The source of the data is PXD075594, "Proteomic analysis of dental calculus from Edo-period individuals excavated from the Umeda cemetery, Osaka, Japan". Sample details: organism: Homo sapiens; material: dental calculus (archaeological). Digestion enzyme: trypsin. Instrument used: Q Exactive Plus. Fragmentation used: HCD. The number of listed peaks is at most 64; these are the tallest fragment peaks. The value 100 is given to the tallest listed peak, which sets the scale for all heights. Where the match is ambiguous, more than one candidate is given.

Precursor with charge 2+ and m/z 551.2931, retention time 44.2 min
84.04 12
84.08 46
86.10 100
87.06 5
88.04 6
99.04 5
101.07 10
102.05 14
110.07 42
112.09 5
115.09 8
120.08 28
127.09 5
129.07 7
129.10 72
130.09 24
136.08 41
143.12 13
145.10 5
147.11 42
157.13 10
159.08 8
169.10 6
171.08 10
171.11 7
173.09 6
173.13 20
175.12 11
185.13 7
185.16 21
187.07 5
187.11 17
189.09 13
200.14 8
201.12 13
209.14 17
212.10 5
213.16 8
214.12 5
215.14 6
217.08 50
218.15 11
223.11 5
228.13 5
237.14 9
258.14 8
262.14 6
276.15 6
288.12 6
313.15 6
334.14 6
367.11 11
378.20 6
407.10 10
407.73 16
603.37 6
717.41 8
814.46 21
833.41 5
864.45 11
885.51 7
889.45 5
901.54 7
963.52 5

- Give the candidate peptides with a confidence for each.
  1. TDAPNTLIEK (prob. 0.99)

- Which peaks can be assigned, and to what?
  84.04: immonium E-H2O
84.08: immonium K-NH3
86.10: immonium L/I
87.06: immonium N
88.04: immonium D
102.05: immonium E
129.10: y1-H2O
130.09: y1-NH3
147.11: y1
189.09: a2
217.08: b2
258.14: y2-H2O
276.15: y2
288.12: b3
313.15: int PNT
407.73: y7^2
603.37: y5
717.41: y6
814.46: y7
885.51: y8